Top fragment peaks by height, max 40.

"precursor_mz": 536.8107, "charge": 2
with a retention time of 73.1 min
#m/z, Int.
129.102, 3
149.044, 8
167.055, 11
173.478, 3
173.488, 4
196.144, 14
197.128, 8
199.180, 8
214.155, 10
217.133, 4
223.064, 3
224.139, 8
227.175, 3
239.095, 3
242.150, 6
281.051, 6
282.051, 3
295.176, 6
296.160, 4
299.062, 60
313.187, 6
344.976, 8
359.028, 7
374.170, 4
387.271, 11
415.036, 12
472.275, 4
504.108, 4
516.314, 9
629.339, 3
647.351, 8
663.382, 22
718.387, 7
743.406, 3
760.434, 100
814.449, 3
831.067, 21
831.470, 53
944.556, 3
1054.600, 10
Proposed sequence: QLAPFEVRL
ID confidence: 99%
Mass error: -0.8 ppm; Explained intensity: 53%; Bonds covered: 6 of 8; Measured neutral mass: 1071.607 Da
Peak identities: a2 = 214.155, b2-H2O = 224.139, b2 = 242.150, b3-H2O = 295.176, b3-NH3 = 296.160, b3 = 313.187, internal-PFE = 374.170, y3 = 387.271, y4 = 516.314, internal-PFEVR = 629.339, y5 = 663.382, y6-NH3 = 743.406, y6 = 760.434, y7-NH3 = 814.449, y7 = 831.470, y8 = 944.556

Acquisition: Taxonomy: Homo sapiens. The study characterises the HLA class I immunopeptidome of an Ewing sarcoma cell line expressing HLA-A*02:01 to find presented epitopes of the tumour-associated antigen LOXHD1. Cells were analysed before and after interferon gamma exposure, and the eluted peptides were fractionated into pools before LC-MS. The sample: run type: fraction series; strain: SK-N-MC expressing HLA-A*02:01; material: cells; health: Ewing sarcoma; treatment: untreated; extract: HLA class I peptides (bb7.2 immunoprecipitation); fraction: 9. Digestion: none; peptides measured without protease treatment. Instrument of acquisition: Orbitrap Fusion.